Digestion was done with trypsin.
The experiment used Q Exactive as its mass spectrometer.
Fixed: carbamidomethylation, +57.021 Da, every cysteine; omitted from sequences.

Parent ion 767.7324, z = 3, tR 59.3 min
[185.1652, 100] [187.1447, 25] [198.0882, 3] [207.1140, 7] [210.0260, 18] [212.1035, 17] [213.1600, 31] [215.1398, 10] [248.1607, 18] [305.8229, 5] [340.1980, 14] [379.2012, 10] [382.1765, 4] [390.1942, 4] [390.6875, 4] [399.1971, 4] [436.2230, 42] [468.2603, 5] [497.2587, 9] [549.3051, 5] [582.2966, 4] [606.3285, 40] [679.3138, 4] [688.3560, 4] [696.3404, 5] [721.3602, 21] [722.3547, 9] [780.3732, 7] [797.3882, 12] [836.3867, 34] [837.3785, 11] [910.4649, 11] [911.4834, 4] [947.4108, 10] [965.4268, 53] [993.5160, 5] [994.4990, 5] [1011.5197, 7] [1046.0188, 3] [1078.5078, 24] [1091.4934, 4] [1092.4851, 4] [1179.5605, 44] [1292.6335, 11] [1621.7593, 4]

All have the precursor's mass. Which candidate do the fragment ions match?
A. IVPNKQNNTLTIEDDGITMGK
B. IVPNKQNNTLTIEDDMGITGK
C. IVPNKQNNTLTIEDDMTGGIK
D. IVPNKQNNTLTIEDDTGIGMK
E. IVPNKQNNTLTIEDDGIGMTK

Candidate E.

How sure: 99%
Annotated peaks:
a2: 185.1652
int(TL-CO): 187.1447
int(PN): 212.1035
b2: 213.1600
int(TL): 215.1398
y2: 248.1607
int(PNK): 340.1980
y3: 379.2012
y4: 436.2230
int(PNKQ): 468.2603
y5: 549.3051
int(PNKQN): 582.2966
y6: 606.3285
int(PNKQNN): 696.3404
y7: 721.3602
y8: 836.3867
y9-H2O: 947.4108
y9: 965.4268
y10: 1078.5078
y11: 1179.5605
y12: 1292.6335
y15: 1621.7593